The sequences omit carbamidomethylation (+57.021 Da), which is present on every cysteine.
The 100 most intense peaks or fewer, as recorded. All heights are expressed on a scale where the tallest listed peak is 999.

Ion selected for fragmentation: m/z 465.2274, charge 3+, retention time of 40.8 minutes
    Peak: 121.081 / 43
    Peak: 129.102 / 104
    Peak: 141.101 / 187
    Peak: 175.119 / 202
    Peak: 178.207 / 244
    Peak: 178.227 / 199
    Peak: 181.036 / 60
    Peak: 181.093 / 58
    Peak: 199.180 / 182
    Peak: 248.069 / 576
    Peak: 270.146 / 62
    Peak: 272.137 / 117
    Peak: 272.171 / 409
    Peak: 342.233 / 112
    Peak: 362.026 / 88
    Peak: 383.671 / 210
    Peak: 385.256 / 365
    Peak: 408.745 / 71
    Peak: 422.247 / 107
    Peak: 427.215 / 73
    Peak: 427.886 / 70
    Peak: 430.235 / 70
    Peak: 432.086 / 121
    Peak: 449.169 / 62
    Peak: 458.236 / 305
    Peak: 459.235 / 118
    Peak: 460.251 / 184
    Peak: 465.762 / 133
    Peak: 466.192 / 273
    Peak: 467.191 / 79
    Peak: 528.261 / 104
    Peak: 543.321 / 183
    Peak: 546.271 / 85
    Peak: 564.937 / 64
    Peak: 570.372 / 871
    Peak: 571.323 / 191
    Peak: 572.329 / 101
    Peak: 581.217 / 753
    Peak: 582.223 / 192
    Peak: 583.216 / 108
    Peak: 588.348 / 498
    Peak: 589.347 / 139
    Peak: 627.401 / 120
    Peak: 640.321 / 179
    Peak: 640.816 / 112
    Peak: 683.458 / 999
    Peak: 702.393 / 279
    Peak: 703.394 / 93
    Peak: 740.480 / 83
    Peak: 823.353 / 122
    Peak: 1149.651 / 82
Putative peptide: RDVSLK(+114.04)DCMR
How sure: 99%
Also possible: none
Modifications: a diglycine remnant of ubiquitin on K6; Molecular formula: C54H96N20O19S2; Precursor error: +0.1 ppm; Cleavages seen: 5 of 9; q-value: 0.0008; Protein: DNA mismatch repair protein Msh6 (MSH6, P52701); Position in protein: 1025-1034; Taxon: Homo sapiens; Residues the ladder does not order: R1-D2, V3-S4, D7-M9
Peak identities: y(1) 175.119; b(2) 272.137; y(3)-NH3 449.169; b(4) 458.236; b(4) isotope 459.235; b(5) 571.323; b(5) isotope 572.329; y(4) 581.217; y(4) isotope 582.223; y(5) 823.353

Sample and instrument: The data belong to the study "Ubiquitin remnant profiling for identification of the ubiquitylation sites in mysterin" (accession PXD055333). The sample was obtained from Homo sapiens. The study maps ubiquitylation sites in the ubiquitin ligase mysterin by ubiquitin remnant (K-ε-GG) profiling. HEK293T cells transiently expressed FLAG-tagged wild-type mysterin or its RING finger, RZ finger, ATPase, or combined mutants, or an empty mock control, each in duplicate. Sample details: strain: HEK293T; material: cells; genotype: mysterin RING finger mutant (H4014N) overexpression; extract: K-ε-GG ubiquitin remnant peptide enrichment. Cleavage enzyme: trypsin. Acquisition: HCD on Orbitrap Fusion Lumos.